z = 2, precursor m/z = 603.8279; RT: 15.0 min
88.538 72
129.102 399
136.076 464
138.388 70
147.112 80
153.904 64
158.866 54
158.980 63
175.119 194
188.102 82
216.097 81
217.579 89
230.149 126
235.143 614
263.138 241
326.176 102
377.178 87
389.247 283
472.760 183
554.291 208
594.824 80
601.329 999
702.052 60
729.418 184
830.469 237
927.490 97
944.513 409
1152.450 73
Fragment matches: 136.076 [Y immonium]; 175.119 [y1]; 188.102 [int. NT-28]; 216.097 [int. NT]; 230.149 [int. TK]; 235.143 [a2]; 263.138 [b2]; 377.178 [b3]; 389.247 [y3]; 472.760 [y8(2+)]; 554.291 [y9(2+)]; 594.824 [prec-18(2+)]; 601.329 [y5]; 729.418 [y6]; 830.469 [y7]; 927.490 [y8-17]; 944.513 [y8]
First choice: VYNTKPDLTR (secure, 99%)
PTMs: none
Calculated mass: 1205.6404 Da
Intensity explained: 80%
Cleavages seen: 7 of 9
Taxon: Aspergillus brasiliensis
Residues whose order the peaks leave open: P6-D7, L8-T9

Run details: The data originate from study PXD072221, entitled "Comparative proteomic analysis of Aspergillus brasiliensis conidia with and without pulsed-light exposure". Organism: Aspergillus brasiliensis CBS 101740. Sample details: strain: CBS 101740; material: conidia; treatment: untreated control; dose: 0 J/cm2. Peptides were produced with trypsin as the protease. MS used: Q Exactive HF.